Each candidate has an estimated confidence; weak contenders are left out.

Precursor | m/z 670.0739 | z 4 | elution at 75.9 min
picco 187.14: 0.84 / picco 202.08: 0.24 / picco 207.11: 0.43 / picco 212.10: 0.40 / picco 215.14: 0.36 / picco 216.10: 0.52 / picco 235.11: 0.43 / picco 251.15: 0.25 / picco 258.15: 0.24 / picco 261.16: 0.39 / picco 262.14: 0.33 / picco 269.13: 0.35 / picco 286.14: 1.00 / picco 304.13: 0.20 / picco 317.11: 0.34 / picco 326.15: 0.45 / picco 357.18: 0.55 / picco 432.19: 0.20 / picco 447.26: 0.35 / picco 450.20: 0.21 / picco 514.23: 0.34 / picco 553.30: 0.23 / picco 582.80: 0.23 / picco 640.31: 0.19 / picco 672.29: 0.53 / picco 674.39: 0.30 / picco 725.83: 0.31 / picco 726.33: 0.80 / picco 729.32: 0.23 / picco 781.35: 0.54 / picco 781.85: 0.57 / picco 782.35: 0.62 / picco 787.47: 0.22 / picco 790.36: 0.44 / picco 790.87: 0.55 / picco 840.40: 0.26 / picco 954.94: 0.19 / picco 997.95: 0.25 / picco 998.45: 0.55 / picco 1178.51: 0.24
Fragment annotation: [(262.14, "y2"), (447.26, "y4"), (782.35, "y7"), (725.83, "y14^2+"), (286.14, "b3"), (357.18, "b4"), (781.35, "y15-NH3^2+"), (553.30, "b6-H2O"), (258.15, "a3"), (317.11, "internal SND"), (781.85, "y15-NH3^2+ iso1")]
Candidate: DGLALTLSNDVQGDDGRPAYGDGKDK
Confidence: tentative, 60%
Precursor neutral mass: 2676.266 Da

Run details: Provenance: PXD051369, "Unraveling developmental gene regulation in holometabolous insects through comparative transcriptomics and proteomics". Sampled organism(s): Bombyx mori. Cryo-milled whole animals lysed in LDS/DTT, short NuPAGE gel run, in-gel trypsin digestion, C18 StageTips; 50 cm C18 nanoLC, Orbitrap Exploris 480, positive mode, top-20 DDA; MaxQuant LFQ. The sample: material: whole animal; time: egg, freshly laid (white); stage: egg. Proteins were digested with trypsin. For these measurements the instrument was Orbitrap Exploris 480 and fragmentation was done by HCD.